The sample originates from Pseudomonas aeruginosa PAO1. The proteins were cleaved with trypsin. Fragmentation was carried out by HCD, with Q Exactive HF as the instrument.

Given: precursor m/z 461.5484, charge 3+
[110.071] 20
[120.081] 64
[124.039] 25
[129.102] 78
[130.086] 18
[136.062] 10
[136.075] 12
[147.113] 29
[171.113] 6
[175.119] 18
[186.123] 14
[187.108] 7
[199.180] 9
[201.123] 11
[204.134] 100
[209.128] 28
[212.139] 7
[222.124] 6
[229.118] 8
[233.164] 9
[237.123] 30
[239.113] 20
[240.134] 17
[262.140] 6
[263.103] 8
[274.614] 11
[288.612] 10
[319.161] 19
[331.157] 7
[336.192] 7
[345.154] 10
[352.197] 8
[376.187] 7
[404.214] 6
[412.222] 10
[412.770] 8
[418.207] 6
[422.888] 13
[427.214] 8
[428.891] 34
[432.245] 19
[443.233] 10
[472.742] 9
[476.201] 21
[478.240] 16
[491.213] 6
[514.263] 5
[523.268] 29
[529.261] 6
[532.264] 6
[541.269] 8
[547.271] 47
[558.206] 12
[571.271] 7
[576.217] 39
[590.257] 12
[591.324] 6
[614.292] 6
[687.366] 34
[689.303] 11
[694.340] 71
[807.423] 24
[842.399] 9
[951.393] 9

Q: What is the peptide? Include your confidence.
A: (ac)-S(ph)KTHLFDLDGK (prob. 0.90); alternatively (ac)-SKT(ph)HLFDLDGK (prob. 0.10)
The peaks do not settle the modification site.

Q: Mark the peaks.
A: y1 +K (147.113) | y2 +G (204.134) | y3 +D (319.161) | y4 +L (432.245) | y5 +D (547.271) | y6 +F (694.340) | y7 +L (807.423) | y7++ (404.214) | y8++ +H (472.742) | y9++ +T (523.268) | b4 (576.217) | b4++ (288.612) | b5 +L (689.303) | b5++ (345.154) | b7 +FD (951.393) | b7++ (476.201) | b9++ +LD (590.257) | y1-H2O (129.102) | y1-NH3 (130.086) | y2-H2O (186.123) | y2-NH3 (187.108) | y5-H2O (529.261) | y9-H2O++ (514.263) | b2-H3PO4 (240.134) | b4-H3PO4 (478.240) | b4-H2O (558.206) | b5-H3PO4 (591.324) | b7-H3PO4++ (427.214) | b9-H3PO4++ (541.269) | prec-H3PO4+++ (428.891) | int. DL-CO (201.123) | int. DL (229.118) | int. TH (239.113) | int. FD (263.103) | int. THL (352.197) | int. LFD (376.187) | int. FDLD (491.213) | immonium H (110.071) | immonium F (120.081)